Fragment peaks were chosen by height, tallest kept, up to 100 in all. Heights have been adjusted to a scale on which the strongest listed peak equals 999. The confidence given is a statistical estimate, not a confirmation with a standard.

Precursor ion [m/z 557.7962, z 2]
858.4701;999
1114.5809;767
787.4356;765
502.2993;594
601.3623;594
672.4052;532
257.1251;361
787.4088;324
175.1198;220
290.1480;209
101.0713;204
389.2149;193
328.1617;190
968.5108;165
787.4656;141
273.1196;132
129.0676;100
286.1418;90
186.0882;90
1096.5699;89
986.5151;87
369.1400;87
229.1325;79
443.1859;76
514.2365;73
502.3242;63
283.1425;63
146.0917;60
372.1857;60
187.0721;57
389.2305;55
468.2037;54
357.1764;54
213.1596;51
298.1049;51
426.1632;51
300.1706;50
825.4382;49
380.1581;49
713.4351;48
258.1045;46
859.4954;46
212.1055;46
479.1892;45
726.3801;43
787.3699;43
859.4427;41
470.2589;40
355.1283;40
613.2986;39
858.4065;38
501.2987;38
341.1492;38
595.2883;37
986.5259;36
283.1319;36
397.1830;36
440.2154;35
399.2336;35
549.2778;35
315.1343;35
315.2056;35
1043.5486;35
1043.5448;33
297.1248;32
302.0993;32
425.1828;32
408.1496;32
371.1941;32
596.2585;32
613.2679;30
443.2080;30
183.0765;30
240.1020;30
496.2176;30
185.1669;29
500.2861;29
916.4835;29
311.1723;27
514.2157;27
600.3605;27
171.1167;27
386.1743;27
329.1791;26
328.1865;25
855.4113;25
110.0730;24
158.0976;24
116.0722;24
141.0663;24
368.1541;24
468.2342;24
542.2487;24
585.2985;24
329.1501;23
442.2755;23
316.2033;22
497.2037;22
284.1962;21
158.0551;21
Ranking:
1. AGQADAVLVDR	firm
Modified residues: none | Calculated monoisotopic mass: 1113.5778 Da | Precursor error: +0.0 ppm | Intensity explained: 74% | Backbone bonds with an ion: 10 of 10 | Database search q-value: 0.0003 | Observed mass: 1113.578 Da | Order taken from the database: none
Identified fragments:
* 101.0713 = a2
* 129.0676 = b2
* 171.1167 = internal-AV
* 175.1198 = y1
* 185.1669 = internal-VL-28
* 186.0882 = internal-GQ
* 187.0721 = internal-AD
* 213.1596 = internal-VL
* 229.1325 = a3
* 240.1020 = b3-17
* 257.1251 = b3
* 258.1045 = internal-ADA
* 273.1196 = y2-17
* 284.1962 = internal-AVL
* 286.1418 = internal-DAV
* 290.1480 = y2
* 300.1706 = a4
* 315.1343 = internal-QAD
* 328.1617 = b4
* 328.1865 = y6-17^2+
* 357.1764 = internal-ADAV
* 372.1857 = y3-17
* 386.1743 = internal-QADA
* 389.2149 = y3
* 425.1828 = b5-18
* 426.1632 = b5-17
* 443.1859 = b5
* 496.2176 = b6-18
* 497.2037 = b6-17
* 502.2993 = y4
* 549.2778 = p-17^2+
* 585.2985 = a7
* 595.2883 = b7-18
* 596.2585 = b7-17
* 601.3623 = y5
* 613.2986 = b7
* 672.4052 = y6
* 726.3801 = b8
* 787.4356 = y7
* 825.4382 = b9
* 858.4701 = y8
* 968.5108 = y9-18
* 986.5259 = y9
* 1043.5486 = y10
* 1114.5809 = p

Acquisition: The study checks expression of a recombinant fusion protein (MPB70 C-terminal region with the SARS-CoV-2 spike receptor-binding domain) in Mycobacterium bovis BCG. Culture filtrate and cell lysate of parental BCG and recombinant BCG 70C-RBD were separated by SDS-PAGE, and bands near 40 and 60 kDa were analysed by LC-MS/MS. Experimental condition: organism: Mycobacterium bovis BCG; medium: Sauton medium; extract: SDS-PAGE gel band, in-gel trypsin digest. Proteolysis was carried out with trypsin. The spectra were recorded on TripleTOF 5600.